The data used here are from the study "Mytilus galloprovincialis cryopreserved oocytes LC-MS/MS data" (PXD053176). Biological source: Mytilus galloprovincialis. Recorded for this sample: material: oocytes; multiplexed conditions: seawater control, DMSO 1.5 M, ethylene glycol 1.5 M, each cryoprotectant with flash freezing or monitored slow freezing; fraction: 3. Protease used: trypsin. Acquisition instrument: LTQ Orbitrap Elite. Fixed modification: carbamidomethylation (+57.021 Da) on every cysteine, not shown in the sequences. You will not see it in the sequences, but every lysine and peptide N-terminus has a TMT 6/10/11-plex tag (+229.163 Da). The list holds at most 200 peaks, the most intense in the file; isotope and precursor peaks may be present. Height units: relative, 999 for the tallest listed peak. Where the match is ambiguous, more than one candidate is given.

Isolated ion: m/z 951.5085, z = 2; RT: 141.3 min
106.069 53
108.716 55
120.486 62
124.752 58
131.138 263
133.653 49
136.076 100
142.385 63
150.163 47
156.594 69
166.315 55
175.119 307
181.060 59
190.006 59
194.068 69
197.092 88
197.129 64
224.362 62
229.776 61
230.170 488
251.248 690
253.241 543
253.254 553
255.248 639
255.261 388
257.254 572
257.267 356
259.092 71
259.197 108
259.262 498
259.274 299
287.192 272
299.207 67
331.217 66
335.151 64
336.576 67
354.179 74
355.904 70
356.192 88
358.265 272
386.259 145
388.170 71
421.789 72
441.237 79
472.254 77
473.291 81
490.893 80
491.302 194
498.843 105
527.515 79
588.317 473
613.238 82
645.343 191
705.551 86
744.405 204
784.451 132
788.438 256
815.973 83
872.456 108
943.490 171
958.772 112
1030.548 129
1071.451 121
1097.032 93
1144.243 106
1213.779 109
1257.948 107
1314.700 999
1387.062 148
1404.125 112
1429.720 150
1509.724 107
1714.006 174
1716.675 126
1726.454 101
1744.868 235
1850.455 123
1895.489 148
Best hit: GVSN(deam)GVQAVEEITNVR
Assignment confidence: almost certain, 99%
Modified residues: deamidation on N4 | Chemical formula: C77[13C]4H137N22[15N]O29 | Monoisotopic mass: 1901.0057 Da | Precursor error: -1.7 ppm | Explained intensity: 33% | From protein: Na(+)/H(+) exchange regulatory cofactor NHE-RF1 (MGAL_10B090183, A0A8B6EU84) | Neutral mass: 1901.002 Da | Order taken from the database: V9-V15
Fragment assignments: reporter ion 131.14, y1 175.12, cleaved tag 230.17, a1 259.20, b1 287.19, int. GVQA 356.19, a2 358.27, b2 386.26, y4-NH3 472.25, b3 473.29, b4 588.32, b5 645.34, b6 744.41, b7 872.46, b8 943.49, y9 1030.55, y12 1314.70, y13 1429.72